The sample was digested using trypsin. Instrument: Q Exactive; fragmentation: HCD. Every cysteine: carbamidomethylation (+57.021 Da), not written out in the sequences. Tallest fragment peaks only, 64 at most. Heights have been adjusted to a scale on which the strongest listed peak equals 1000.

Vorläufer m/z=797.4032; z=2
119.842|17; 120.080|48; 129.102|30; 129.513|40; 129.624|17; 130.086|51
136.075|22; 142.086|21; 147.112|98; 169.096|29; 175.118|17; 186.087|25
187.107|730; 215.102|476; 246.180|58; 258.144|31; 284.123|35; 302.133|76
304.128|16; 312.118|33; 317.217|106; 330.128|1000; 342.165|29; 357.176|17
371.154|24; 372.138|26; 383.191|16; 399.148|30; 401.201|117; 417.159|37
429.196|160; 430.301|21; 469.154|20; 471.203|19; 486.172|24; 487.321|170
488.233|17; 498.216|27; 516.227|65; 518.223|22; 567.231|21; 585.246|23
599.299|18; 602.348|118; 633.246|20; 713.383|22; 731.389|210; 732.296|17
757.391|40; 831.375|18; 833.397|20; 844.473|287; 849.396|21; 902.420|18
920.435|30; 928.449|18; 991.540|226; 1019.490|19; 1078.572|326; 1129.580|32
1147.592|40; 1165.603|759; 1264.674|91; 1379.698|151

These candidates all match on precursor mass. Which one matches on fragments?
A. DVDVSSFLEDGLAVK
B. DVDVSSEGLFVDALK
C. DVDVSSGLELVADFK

Best fit: A

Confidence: very high, 99%
Identified fragments:
147.112 y1
246.180 y2
317.217 y3
430.301 y4
487.321 y5
602.348 y6
731.389 y7
844.473 y8
991.540 y9
1078.572 y10
1165.603 y11
1264.674 y12
1379.698 y13
215.102 b2
330.128 b3
429.196 b4
516.227 b5
129.102 y1-H2O
130.086 y1-NH3
713.383 y7-H2O
1147.592 y11-H2O
312.118 b3-H2O
498.216 b5-H2O
585.246 b6-H2O
187.107 a2
302.133 a3
401.201 a4
488.233 a5
357.176 internal-DGLA
120.080 imm F